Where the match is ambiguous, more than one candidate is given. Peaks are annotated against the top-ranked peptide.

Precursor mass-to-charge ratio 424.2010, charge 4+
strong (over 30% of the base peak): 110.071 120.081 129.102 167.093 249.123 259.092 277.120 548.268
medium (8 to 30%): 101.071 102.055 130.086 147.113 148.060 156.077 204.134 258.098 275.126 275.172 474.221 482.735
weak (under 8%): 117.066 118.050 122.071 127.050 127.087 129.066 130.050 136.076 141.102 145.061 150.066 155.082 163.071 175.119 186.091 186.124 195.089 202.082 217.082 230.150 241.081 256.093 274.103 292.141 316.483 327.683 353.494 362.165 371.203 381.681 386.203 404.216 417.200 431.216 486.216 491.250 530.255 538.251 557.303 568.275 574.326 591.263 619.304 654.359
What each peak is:
- immonium Q, 101.071
- immonium E, 102.055
- immonium H, 110.071
- y(1)-H2O, 129.102
- y(1)-NH3, 130.086
- y(1), 147.113
- y(2)-H2O, 186.124
- y(2), 204.134
- int GSE-H2O, 256.093
- int GSE, 274.103
- b(2), 275.126
- y(3), 275.172
- b(9)^3+, 316.483
- b(7)^2+, 381.681
- y(4)-H2O, 386.203
- y(4), 404.216
- b(8)^2+, 417.200
- b(4), 431.216
- b(9)^2+, 474.221
- y(5), 491.250
- y(6)-H2O, 530.255
- b(10)^2+, 538.251
- y(6), 548.268
- b(5), 568.275
- y(7), 619.304
Top hit: HHGVHHGANQAGSEAGK
Certainty: fairly high
Modifications: none | Molecular formula: C69H104N28O23 | Cleavages seen: 13 of 16 | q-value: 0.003

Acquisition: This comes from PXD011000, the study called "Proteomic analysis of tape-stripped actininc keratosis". Sample: Homo sapiens. Recorded for this sample: material: skin stratum corneum (tape strip); clinical group: actinic keratosis lesion. Proteins were subjected to digestion with trypsin. Which instrument and fragmentation? Q Exactive and HCD.